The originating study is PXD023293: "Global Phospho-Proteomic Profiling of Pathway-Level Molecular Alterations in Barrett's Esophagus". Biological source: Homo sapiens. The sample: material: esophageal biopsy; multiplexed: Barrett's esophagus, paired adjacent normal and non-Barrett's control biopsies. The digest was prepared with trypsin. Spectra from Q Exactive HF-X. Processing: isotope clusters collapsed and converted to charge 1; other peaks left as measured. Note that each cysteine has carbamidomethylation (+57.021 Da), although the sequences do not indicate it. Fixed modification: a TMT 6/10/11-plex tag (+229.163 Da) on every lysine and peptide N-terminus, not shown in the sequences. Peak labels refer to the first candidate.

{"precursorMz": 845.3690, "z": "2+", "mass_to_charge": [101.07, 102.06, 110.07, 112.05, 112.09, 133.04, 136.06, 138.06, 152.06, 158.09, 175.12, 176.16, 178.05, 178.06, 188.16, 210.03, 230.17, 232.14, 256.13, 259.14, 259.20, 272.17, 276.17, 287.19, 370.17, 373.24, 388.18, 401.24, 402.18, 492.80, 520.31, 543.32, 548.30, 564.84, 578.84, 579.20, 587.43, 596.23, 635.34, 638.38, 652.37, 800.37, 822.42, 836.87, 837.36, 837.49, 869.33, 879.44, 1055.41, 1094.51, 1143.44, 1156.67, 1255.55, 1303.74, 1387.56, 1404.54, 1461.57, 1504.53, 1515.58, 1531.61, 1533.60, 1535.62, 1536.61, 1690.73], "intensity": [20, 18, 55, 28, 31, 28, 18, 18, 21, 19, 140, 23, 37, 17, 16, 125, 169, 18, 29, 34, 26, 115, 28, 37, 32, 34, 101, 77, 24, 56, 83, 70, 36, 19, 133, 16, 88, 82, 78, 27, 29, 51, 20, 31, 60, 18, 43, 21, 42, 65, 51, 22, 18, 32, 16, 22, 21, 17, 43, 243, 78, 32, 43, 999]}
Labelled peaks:
* 102.06 = immonium E
* 112.09 = immonium R-NH3
* 133.04 = immonium C(cam)
* 158.09 = y1-NH3
* 175.12 = y1
* 230.17 = intact tag
* 259.14 = y2-NH3
* 259.20 = a1
* 276.17 = y2
* 287.19 = b1
* 373.24 = a2
* 401.24 = b2
* 520.31 = a3
* 548.30 = b3
* 579.20 = y4-NH3
* 596.23 = y4
* 635.34 = b4
* 869.33 = y7
* 1055.41 = y8
* 1094.51 = b8
Shortlist:
* GNFSWGSECCTR: firm, 99%
Modified residues: only the fixed ones
Chemical formula: C67[13C]4H105N20[15N]O23S2
Precursor error: -0.2 ppm
Matched intensity: 27%
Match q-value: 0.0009
From protein: Small ribosomal subunit protein eS8 (RPS8, P62241)
Location: 63-74
Taxon: Homo sapiens
Measured neutral mass: 1688.723 Da
Order taken from the database: G6-E8